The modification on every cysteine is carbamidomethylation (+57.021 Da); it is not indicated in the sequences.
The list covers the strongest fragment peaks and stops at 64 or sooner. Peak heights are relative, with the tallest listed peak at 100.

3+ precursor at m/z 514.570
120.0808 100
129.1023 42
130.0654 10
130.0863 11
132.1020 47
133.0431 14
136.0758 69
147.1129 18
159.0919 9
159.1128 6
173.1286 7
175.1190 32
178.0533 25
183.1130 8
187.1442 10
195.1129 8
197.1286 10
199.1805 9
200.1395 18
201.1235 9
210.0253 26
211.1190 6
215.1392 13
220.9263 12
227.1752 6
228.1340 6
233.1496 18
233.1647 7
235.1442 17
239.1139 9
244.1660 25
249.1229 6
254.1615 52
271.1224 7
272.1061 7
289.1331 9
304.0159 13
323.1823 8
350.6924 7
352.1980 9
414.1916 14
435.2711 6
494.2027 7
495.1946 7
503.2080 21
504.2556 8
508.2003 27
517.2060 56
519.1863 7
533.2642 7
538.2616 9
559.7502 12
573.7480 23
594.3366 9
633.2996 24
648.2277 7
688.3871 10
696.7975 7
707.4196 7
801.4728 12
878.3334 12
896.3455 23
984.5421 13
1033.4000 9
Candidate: CKDDEFTHLYTL
Match probability: 98%
Formula: C68H100N16O23S
Theoretical neutral mass: 1540.6868 Da
Backbone bonds with an ion: 8 of 11
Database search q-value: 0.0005
From protein: Calreticulin (CALR, P27797)
Location: 163-174
Organism: Homo sapiens
Neutral mass: 1540.688 Da
Specificity: one end was not made by the enzyme
Order not fixed by the main ion series: C1-K2, F6-T7
Peaks accounted for: 120.0808 -> imm. F, 132.1020 -> y1, 133.0431 -> a1, 136.0758 -> imm. Y, 211.1190 -> TH-CO internal, 215.1392 -> y2-H2O, 233.1496 -> y2, 239.1139 -> TH internal, 249.1229 -> FT internal, 271.1224 -> b2-H2O, 272.1061 -> b2-NH3, 289.1331 -> b2, 352.1980 -> THL internal, 508.2003 -> b8-H2O²⁺, 517.2060 -> b8²⁺, 519.1863 -> b4, 573.7480 -> b9²⁺, 648.2277 -> b5, 696.7975 -> b11-H2O²⁺, 878.3334 -> b7-H2O, 896.3455 -> b7, 1033.4000 -> b8

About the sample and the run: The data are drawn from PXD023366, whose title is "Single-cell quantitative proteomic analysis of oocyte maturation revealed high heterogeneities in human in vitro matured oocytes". Taxon: Homo sapiens. Sample details: material: oocyte (single cell); time: germinal vesicle stage; treatment: none (immature). Proteins were subjected to digestion with trypsin. Instrument used: Q Exactive HF. Fragmentation used: HCD.